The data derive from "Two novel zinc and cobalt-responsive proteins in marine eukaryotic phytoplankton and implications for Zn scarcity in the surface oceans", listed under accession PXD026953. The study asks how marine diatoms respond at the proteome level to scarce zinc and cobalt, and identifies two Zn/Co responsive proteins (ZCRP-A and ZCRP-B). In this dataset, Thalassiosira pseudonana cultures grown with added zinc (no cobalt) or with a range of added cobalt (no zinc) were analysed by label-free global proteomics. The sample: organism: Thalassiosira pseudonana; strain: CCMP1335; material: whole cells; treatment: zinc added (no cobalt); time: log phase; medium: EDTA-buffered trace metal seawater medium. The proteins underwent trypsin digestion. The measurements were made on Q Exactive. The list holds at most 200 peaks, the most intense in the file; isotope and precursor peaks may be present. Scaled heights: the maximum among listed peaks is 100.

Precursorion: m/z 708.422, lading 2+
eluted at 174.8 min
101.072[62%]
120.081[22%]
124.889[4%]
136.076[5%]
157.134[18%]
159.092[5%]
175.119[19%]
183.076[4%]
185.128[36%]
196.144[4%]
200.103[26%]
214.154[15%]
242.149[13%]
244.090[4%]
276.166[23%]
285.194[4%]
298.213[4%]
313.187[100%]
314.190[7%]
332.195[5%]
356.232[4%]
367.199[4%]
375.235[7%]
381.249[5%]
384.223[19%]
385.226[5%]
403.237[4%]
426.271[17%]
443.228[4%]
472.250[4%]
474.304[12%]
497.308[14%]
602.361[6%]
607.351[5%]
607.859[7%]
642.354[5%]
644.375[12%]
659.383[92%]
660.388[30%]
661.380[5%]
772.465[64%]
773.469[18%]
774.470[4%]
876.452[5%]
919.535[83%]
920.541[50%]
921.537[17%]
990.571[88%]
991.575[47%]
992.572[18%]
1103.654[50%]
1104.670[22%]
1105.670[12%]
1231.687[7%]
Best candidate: IAQLAFLGQVVTR
Chance of being right: 99%
Mods: none
Share of listed intensity explained: 90%
Backbone bonds with an ion: 11 of 12
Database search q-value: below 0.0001
What each peak is: 101.07 imm. Q, 120.08 imm. F, 157.13 a2, 175.12 y1, 185.13 b2, 200.10 internal-AQ, 214.15 internal-QL-CO, 242.15 internal-QL, 276.17 y2, 285.19 a3, 313.19 b3, 314.19 b3 isotope, 332.20 internal-LAF, 375.24 y3, 384.22 internal-AQLA, 385.23 internal-AQLA isotope, 426.27 b4, 474.30 y4, 497.31 b5, 602.36 y5, 607.35 y11-H2O++, 642.35 y6-NH3, 644.38 b6, 659.38 y6, 660.39 y6 isotope, 772.47 y7, 773.47 y7 isotope, 774.47 y7 2nd isotope, 919.54 y8, 920.54 y8 isotope, 921.54 y8 2nd isotope, 990.57 y9, 991.58 y9 isotope, 992.57 y9 2nd isotope, 1103.65 y10